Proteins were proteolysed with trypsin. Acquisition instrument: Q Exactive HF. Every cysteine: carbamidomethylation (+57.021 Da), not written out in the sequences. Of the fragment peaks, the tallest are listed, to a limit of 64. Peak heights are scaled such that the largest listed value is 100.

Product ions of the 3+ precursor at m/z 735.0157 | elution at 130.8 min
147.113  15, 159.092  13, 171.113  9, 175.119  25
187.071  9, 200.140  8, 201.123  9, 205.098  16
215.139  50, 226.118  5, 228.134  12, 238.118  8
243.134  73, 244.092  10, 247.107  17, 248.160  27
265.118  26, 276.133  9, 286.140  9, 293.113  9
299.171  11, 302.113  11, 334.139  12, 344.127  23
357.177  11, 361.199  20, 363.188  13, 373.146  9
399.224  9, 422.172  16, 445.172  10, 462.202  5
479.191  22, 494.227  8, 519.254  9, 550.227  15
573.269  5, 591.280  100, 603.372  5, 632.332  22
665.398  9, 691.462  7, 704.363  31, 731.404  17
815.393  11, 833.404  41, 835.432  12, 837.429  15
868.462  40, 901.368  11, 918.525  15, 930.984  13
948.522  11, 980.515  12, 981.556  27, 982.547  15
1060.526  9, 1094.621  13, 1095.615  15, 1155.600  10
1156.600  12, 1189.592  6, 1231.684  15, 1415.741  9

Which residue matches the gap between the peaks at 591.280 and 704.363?
The gap equals 113.083 and corresponds to leucine or isoleucine (L/I), which has a residue mass of 113.084.

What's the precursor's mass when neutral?
Neutral mass: 2202.025 Da; formula: (m/z − 1.00728) × 3.

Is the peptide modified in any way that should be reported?
Modifications to report: none.

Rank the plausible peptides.
  EYFGAFGEIENIELPMDTK (prob. 0.99)

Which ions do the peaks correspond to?
y1 147.113; y2 248.160; a2 265.118; int(FGA) 276.133; b2 293.113; int(FGE) 334.139; int(PMD) 344.127; int(IEN) 357.177; y3 363.188; b3-H2O 422.172; int(PMDT) 445.172; b4-H2O 479.191; y4 494.227; b5-H2O 550.227; y5-H2O 573.269; y5 591.280; y6 704.363; y7-H2O 815.393; y7 833.404; b8 901.368; y9 1060.526

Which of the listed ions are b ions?
b2 and b8.